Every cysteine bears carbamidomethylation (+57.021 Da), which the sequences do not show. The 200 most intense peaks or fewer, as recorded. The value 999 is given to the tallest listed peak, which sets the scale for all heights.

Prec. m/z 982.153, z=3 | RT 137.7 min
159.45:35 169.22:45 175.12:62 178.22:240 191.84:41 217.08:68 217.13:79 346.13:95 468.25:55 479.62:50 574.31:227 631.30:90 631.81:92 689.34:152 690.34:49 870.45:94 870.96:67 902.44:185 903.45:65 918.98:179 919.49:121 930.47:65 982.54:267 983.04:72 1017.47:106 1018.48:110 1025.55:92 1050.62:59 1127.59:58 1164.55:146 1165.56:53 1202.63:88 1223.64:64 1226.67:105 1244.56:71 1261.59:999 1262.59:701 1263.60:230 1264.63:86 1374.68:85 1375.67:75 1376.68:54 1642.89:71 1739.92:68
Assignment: GQKPELQMLTVSEELPFDNVDGGVWR
Chance of being right: 0.90
Formula: C130H202N34O42S | Calculated monoisotopic mass: 2943.4437 Da | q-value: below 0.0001 | Order taken from the database: G1-L9, T10-E14, N19-V20, G22-W25
Labelled peaks: 175.12: y1+, 574.31: y5+, 689.34: y6+, 902.44: y8+, 1017.47: y9+, 1164.55: y10+, 1261.59: y11+, 631.30: y11++, 1374.68: y12+, 1025.55: b9+, 1244.56: y11-NH3+, 217.08: int SE, 346.13: int SEE, 468.25: int PELQ, 690.34: y6+ isotope, 903.45: y8+ isotope, 1018.48: y9+ isotope, 1165.56: y10+ isotope, 1262.59: y11+ isotope, 1263.60: y11+ 2nd isotope, 1375.67: y12+ isotope, 1376.68: y12+ 2nd isotope

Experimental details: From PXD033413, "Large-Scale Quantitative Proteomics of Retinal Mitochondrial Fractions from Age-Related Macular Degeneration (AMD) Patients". Species of origin: Homo sapiens. The enzyme used for digestion was trypsin. The instrument was Orbitrap Fusion Lumos.